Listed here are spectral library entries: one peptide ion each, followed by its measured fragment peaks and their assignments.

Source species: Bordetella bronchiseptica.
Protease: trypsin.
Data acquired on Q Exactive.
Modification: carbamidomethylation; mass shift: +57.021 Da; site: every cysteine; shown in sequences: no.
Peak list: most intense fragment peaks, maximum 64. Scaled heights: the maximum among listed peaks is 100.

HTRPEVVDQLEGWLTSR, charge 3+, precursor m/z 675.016
101.07 / 28 (immonium Q) | 102.06 / 17 (immonium E) | 110.07 / 100 (immonium H) |
112.08 / 8 | 120.08 / 89 | 129.10 / 71 |
130.09 / 14 | 136.08 / 61 | 143.12 / 21 |
147.11 / 24 | 155.08 / 8 | 157.13 / 23 |
158.09 / 8 (y1-NH3) | 159.09 / 22 (immonium W) | 169.13 / 8 |
171.11 / 23 | 173.09 / 9 | 173.13 / 14 |
175.12 / 29 (y1) | 185.13 / 22 | 185.16 / 9 |
191.12 / 52 | 197.13 / 8 | 201.12 / 15 |
204.13 / 12 | 215.14 / 10 | 219.11 / 59 |
235.14 / 9 | 244.09 / 9 | 253.13 / 9 |
254.15 / 8 | 256.17 / 13 | 272.12 / 8 |
301.19 / 70 | 311.16 / 8 (b5++) | 332.20 / 21 |
362.20 / 8 | 363.20 / 19 (y3) | 371.19 / 8 (internal-QLE) |
372.22 / 24 | 410.23 / 10 (b7++) | 458.73 / 14 (b8-H2O++) |
467.74 / 26 (b8++) | 476.29 / 17 (y4) | 522.76 / 8 (b9-H2O++) |
531.77 / 22 (b9++) | 535.29 / 10 | 577.31 / 8 |
621.31 / 10 (b5) | 647.34 / 8 | 662.36 / 14 (y5) |
702.36 / 9 (b6-H2O) | 719.38 / 58 (y6) | 723.39 / 11 |
819.44 / 10 (b7) | 848.43 / 48 (y7) | 908.47 / 14 |
934.47 / 33 (b8) | 947.52 / 13 | 961.51 / 15 (y8) |
1018.56 / 11 | 1019.55 / 8 | 1062.53 / 17 (b9) |
1227.56 / 8
P(correct): 99%

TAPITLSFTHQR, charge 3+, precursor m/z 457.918
101.07 / 31 (immonium Q) | 102.06 / 18 | 104.44 / 31 |
104.45 / 17 | 110.07 / 23 (immonium H) | 112.09 / 17 (immonium R-NH3) |
116.07 / 10 | 120.08 / 54 (immonium F) | 129.10 / 58 |
130.09 / 21 | 136.08 / 35 | 141.10 / 29 |
143.08 / 11 | 143.12 / 16 | 145.10 / 41 (a2) |
147.11 / 17 | 155.08 / 18 (b2-H2O) | 157.13 / 21 |
158.09 / 17 (y1-NH3) | 162.67 / 11 | 169.10 / 26 |
169.13 / 13 | 171.11 / 28 | 171.15 / 13 |
173.09 / 26 (b2) | 173.13 / 100 | 175.12 / 87 (y1) |
183.15 / 95 | 187.14 / 50 | 197.13 / 10 |
199.14 / 12 | 199.18 / 39 | 201.12 / 44 |
211.14 / 13 | 213.16 / 11 | 215.14 / 14 |
227.18 / 18 | 257.16 / 9 | 266.15 / 9 |
287.14 / 10 | 400.08 / 9 | 411.67 / 11 |
417.76 / 21 | 418.19 / 11 | 440.24 / 11 (y3) |
516.31 / 31 | 541.29 / 13 (y4) | 602.37 / 16 |
603.34 / 12 | 615.38 / 17 | 714.45 / 60 |
716.44 / 18 | 730.46 / 12 | 748.41 / 11 |
757.39 / 19 (y6-H2O) | 775.39 / 26 (y6) | 817.48 / 20 |
870.46 / 15 (y7-H2O) | 989.51 / 23 (y8) | 1113.51 / 13
P(correct): 99%

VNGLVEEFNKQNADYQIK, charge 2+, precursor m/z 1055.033
101.07 / 18 (immonium Q) | 102.06 / 7 (immonium E) | 106.77 / 6 |
110.07 / 13 | 120.08 / 15 (immonium F) | 129.10 / 38 (y1-H2O) |
130.09 / 18 (y1-NH3) | 132.13 / 7 | 136.08 / 31 (immonium Y) |
143.12 / 7 | 147.11 / 35 (y1) | 158.17 / 7 |
172.07 / 11 (internal-NG) | 175.12 / 19 | 186.09 / 13 (internal-NA) |
195.63 / 6 | 214.12 / 25 (b2) | 242.19 / 7 (y2-H2O) |
251.10 / 6 | 253.13 / 8 (b3-H2O) | 260.20 / 35 (y2) |
270.18 / 9 (internal-GLV) | 271.14 / 100 (b3) | 285.16 / 33 (internal-NGL) |
288.20 / 19 | 292.13 / 15 (internal-YQ) | 338.22 / 17 |
339.20 / 23 | 356.23 / 22 (a4) | 366.21 / 8 (b4-H2O) |
367.20 / 14 (b4-NH3) | 371.23 / 9 (y3-NH3) | 384.22 / 46 (b4) |
388.25 / 12 (y3) | 402.26 / 8 | 432.28 / 11 |
483.30 / 7 (b5) | 514.27 / 6 | 551.32 / 30 (y4) |
553.32 / 9 | 567.31 / 9 | 666.35 / 9 (y5) |
672.99 / 9 | 737.38 / 13 (y6) | 745.69 / 8 |
818.37 / 8 | 851.42 / 21 (y7) | 979.48 / 8 (y8) |
1108.57 / 9 | 1141.62 / 30 | 1142.61 / 26 |
1204.60 / 9 (y10-NH3) | 1221.60 / 16 | 1368.67 / 17 (y11) |
1483.55 / 7 | 1498.75 / 11 | 1626.77 / 19 (y13) |
1726.82 / 13 | 1862.06 / 8
P(correct): 99%